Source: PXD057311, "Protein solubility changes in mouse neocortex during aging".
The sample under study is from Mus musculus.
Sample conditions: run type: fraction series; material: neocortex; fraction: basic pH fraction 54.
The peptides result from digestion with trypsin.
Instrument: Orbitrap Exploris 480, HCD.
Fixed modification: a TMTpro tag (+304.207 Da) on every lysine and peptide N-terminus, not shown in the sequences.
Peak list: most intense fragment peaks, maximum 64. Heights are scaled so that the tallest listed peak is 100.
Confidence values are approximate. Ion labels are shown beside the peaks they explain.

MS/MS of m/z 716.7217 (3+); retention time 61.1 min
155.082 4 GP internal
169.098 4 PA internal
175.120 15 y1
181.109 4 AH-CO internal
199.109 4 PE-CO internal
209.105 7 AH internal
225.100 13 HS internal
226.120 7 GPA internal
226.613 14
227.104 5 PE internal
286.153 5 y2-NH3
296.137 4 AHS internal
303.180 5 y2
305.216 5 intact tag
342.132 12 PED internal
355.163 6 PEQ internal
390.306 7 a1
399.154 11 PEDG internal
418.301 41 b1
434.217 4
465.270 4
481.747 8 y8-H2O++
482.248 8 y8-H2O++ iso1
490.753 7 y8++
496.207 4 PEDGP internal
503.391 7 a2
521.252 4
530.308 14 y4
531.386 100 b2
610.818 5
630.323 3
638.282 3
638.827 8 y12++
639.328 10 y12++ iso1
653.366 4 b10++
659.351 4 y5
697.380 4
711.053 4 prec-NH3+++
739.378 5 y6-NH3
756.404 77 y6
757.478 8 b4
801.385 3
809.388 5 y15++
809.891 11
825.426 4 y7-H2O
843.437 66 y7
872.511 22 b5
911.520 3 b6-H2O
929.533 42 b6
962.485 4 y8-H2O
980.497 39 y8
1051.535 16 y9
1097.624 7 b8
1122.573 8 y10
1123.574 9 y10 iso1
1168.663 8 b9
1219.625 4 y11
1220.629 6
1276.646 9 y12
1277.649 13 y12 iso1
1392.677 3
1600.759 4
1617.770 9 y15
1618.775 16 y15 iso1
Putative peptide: LIPEDGPAAHSPEQVQR
Assignment confidence: 99%
Molecular formula: C87[13C]7H151N25[15N]2O30; Error: +6.4 ppm; Cleavages seen: 14 of 16; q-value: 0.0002; Taxon: Mus musculus; Precursor neutral mass: 2147.143 Da